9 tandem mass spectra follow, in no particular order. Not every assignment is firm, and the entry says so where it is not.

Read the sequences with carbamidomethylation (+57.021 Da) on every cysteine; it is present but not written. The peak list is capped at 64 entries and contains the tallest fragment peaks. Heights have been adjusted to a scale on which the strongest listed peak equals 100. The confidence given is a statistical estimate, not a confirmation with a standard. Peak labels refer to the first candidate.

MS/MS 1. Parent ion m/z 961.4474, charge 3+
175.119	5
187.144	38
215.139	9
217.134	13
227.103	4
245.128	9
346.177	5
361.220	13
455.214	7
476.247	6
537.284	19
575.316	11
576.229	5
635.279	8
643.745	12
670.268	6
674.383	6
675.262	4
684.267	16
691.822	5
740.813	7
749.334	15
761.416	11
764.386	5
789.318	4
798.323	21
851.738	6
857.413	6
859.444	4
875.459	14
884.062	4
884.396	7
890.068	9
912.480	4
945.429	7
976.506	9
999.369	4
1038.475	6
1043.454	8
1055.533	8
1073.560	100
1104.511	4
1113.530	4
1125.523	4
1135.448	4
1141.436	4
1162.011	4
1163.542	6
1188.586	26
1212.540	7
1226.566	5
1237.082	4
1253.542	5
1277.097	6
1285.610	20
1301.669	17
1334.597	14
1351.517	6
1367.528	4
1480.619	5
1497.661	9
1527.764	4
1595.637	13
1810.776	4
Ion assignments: 175.12 [y1], 187.14 [a2], 215.14 [b2], 217.13 [internal-PF-CO], 227.10 [internal-PE], 245.13 [internal-PF], 346.18 [internal-PFT], 361.22 [y3], 455.21 [internal-PELD], 476.25 [y4], 537.28 [y10²⁺], 575.32 [y5], 576.23 [internal-PFTDD], 674.38 [y6], 761.42 [y7], 764.39 [y14²⁺], 875.46 [y8], 890.07 [y23³⁺], 976.51 [y9], 1038.48 [y18-NH3²⁺], 1073.56 [y10], 1104.51 [y19²⁺], 1162.01 [y20²⁺], 1163.54 [y21-H3PO4²⁺], 1188.59 [y11], 1212.54 [y21²⁺], 1237.08 [y22-H3PO4²⁺], 1285.61 [y23-H3PO4²⁺], 1301.67 [y12], 1334.60 [y23²⁺], 1527.76 [y14]
Likeliest peptide: TLPFTDDQRS(+79.97)NPELDPTNSVVDVSR
Match confidence: probable
Modifications: phosphorylation on S10 | Explained intensity: 64% | Cleavages seen: 16 of 24 | Measured neutral mass: 2881.320 Da | Order taken from the database: T1-L2, P3-F4, D7-N11, P12-E13, V23-S24

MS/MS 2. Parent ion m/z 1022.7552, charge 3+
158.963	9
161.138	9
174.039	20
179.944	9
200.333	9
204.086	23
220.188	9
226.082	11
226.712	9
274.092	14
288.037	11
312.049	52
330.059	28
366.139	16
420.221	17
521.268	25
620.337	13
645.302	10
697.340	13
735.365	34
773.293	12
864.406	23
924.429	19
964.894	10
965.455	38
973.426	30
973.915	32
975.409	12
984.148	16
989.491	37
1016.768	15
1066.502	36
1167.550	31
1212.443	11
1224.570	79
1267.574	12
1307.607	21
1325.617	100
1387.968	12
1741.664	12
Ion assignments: no assignments
Likeliest peptide: unassigned
Measured neutral mass: 3065.244 Da

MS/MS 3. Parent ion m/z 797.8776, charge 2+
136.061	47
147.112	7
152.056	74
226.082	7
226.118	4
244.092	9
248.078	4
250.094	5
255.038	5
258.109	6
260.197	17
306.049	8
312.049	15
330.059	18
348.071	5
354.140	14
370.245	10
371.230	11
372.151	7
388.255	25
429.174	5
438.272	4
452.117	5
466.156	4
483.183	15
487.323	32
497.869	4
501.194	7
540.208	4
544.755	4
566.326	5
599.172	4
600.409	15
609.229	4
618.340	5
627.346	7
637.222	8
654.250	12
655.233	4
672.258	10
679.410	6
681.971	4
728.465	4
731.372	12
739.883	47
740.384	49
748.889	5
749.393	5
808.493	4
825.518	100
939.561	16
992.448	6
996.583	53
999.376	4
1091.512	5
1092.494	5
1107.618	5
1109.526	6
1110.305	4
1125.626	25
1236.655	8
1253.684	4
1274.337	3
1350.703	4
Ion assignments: 147.11 [y1], 226.12 [internal-PQ], 244.09 [b3-H3PO4], 255.04 [b2], 258.11 [internal-QE], 260.20 [y2], 370.25 [y3-H2O], 371.23 [y3-NH3], 372.15 [b4-H3PO4], 388.26 [y3], 429.17 [internal-QEGN], 438.27 [internal-PQLV], 452.12 [b4-H2O], 487.32 [y4], 501.19 [b5-H3PO4], 566.33 [internal-PQLVQ], 599.17 [b5], 600.41 [y5], 618.34 [y11-H2O²⁺], 627.35 [y11²⁺], 672.26 [b7-H3PO4], 679.41 [internal-PQLVQL], 728.47 [y6], 748.89 [precursor-H3PO4²⁺], 749.39 [precursor-H3PO4²⁺ 13C], 808.49 [y7-NH3], 825.52 [y7], 939.56 [y8], 996.58 [y9], 1107.62 [y10-H2O], 1109.53 [b11-H3PO4], 1125.63 [y10], 1236.66 [y11-NH3], 1253.68 [y11]
Likeliest peptide: SS(+79.97)SQEGNPQLVQLK
Match confidence: possible
Not ruled out: S(+79.97)SSQEGNPQLVQLK - possible
Same sequence; the site is what is uncertain.
Measured neutral mass: 1593.741 Da

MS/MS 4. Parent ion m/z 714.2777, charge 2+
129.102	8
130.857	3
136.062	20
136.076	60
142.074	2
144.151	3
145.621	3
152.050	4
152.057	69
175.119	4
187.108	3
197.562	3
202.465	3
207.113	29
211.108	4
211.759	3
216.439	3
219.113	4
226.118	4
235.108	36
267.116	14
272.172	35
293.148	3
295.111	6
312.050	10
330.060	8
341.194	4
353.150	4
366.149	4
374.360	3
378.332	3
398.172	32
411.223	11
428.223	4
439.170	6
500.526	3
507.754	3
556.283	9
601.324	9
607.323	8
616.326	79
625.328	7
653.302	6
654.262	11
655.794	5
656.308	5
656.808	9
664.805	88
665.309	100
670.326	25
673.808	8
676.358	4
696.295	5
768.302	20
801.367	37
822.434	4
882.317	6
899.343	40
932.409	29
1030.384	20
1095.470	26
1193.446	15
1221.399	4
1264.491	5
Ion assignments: 136.08 [Imm-Y], 175.12 [y1], 207.11 [a2], 235.11 [b2], 267.12 [internal-YM-CO], 272.17 [y2], 295.11 [internal-YM], 341.19 [y3-H3PO4], 366.15 [internal-AYM], 398.17 [b3], 439.17 [y3], 556.28 [y5-H3PO4], 654.26 [y5], 670.33 [y6-H3PO4], 768.30 [y6], 801.37 [y7-H3PO4], 882.32 [y7-NH3], 899.34 [y7], 932.41 [y8-H3PO4], 1030.38 [y8], 1095.47 [y9-H3PO4], 1193.45 [y9], 1264.49 [y10]
Likeliest peptide: YAYMMNSQS(+79.97)PR
Match confidence: confident
Modifications: phosphorylation on S9 | Explained intensity: 47% | Cleavages seen: 9 of 10 | Measured neutral mass: 1426.541 Da | Order taken from the database: S7-Q8

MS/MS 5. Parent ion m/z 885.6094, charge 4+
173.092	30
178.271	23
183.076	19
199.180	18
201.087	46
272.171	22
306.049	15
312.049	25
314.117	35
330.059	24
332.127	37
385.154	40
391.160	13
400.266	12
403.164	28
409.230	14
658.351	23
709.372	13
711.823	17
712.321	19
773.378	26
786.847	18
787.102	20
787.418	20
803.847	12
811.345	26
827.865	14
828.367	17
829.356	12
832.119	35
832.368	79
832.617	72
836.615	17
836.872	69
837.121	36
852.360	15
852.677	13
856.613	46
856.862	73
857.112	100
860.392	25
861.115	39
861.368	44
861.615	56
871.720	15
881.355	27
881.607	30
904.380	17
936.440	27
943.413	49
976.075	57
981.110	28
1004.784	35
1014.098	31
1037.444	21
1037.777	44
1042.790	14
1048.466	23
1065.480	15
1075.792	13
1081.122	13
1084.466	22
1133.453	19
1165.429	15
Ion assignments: no assignments
Likeliest peptide: none found
Measured neutral mass: 3538.408 Da

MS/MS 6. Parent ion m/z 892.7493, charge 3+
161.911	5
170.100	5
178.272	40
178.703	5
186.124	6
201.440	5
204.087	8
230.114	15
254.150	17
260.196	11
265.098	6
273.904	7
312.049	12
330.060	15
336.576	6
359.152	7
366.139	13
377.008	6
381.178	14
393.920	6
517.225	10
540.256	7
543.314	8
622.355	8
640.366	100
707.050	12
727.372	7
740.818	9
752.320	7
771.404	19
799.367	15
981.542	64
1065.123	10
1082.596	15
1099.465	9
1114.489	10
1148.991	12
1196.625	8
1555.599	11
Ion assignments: no assignments
Likeliest peptide: unassigned
Measured neutral mass: 2675.226 Da

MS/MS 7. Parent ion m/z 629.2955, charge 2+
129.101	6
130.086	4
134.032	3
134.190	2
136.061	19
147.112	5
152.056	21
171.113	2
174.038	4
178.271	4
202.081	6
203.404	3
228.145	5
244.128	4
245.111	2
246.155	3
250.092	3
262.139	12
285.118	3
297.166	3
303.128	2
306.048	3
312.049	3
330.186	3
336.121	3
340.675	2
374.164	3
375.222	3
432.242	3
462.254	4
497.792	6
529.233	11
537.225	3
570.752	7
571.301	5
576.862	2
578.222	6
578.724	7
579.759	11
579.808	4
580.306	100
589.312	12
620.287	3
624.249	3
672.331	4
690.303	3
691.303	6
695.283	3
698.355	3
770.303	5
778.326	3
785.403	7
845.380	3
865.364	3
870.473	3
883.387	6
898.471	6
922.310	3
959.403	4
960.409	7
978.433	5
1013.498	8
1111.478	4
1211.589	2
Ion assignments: 129.10 [y1-H2O], 130.09 [y1-NH3], 147.11 [y1], 228.15 [b2], 244.13 [y2-H2O], 245.11 [y2-NH3], 262.14 [y2], 297.17 [b3-H3PO4], 375.22 [y3], 462.25 [y4], 580.31 [precursor-H3PO4²⁺], 620.29 [precursor-H2O²⁺], 624.25 [b6], 695.28 [b7], 698.36 [b8-H3PO4], 778.33 [b8-H2O], 898.47 [b10-H3PO4], 978.43 [b10-H2O], 1013.50 [b11-H3PO4], 1111.48 [b11]
Likeliest peptide: RAS(+79.97)SAAATSIDK
Match confidence: likely
Not ruled out: RASS(+79.97)AAATSIDK - unlikely
Same sequence; the site is what is uncertain.
Measured neutral mass: 1256.576 Da

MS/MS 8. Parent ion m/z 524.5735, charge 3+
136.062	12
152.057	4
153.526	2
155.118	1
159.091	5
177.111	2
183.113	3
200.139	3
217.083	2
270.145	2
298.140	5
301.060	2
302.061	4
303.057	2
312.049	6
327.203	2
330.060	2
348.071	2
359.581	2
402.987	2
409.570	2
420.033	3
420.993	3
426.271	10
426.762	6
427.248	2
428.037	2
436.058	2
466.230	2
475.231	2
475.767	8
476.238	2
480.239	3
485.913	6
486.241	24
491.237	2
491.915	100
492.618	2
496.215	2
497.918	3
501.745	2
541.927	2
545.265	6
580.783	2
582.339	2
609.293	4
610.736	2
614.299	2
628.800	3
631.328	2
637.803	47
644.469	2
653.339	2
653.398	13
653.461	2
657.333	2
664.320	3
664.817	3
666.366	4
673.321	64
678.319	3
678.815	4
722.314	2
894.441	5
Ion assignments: 159.09 [Imm-W], 183.11 [b2-NH3], 200.14 [b2], 466.23 [y9-H3PO4²⁺], 491.92 [precursor-H3PO4³⁺], 501.75 [y10-H3PO4²⁺], 545.27 [y11-H3PO4²⁺], 580.78 [y12-H3PO4²⁺], 609.29 [y13-H3PO4²⁺], 631.33 [y6-H3PO4], 637.80 [y14-H3PO4²⁺], 657.33 [b9], 673.32 [y15-H3PO4²⁺], 722.31 [y15²⁺]
Likeliest peptide: KAGGASAGGWGSSRS(+79.97)R
Match confidence: possible
Not ruled out: KAGGASAGGWGSS(+79.97)RSR - unlikely; KAGGASAGGWGS(+79.97)SRSR - unlikely
Same sequence; the site is what is uncertain.
Measured neutral mass: 1570.699 Da

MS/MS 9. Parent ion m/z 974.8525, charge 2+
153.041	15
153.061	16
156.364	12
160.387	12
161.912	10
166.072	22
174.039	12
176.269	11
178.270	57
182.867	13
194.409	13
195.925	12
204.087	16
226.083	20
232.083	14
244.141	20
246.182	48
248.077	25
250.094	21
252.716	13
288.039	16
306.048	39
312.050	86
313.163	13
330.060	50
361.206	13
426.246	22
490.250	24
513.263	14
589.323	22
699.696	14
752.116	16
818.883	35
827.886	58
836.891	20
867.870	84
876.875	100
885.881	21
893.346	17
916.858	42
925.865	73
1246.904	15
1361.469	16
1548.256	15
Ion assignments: 244.14 [b2], 246.18 [y2], 313.16 [b3-H3PO4], 361.21 [y3], 426.25 [b4-H3PO4], 490.25 [y4], 589.32 [y5], 893.35 [b8-H3PO4], 925.87 [precursor-H3PO4²⁺], 1361.47 [b12-H3PO4]
Likeliest peptide: RSS(+79.97)IGS(+79.97)QDSS(+79.97)DVEDVK
Match confidence: unlikely
Not ruled out: RSS(+79.97)IGS(+79.97)QDS(+79.97)SDVEDVK - unlikely; RS(+79.97)SIGS(+79.97)QDSS(+79.97)DVEDVK - unlikely; RS(+79.97)SIGS(+79.97)QDS(+79.97)SDVEDVK - unlikely
Same sequence; the site is what is uncertain.
Measured neutral mass: 1947.690 Da

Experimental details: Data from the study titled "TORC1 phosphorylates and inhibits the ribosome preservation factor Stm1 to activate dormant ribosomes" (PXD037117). Species listed for the study: Saccharomyces cerevisiae and Homo sapiens. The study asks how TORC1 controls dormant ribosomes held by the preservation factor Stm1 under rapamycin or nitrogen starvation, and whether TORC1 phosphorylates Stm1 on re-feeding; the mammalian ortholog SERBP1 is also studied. Source instrument: Orbitrap Fusion Lumos.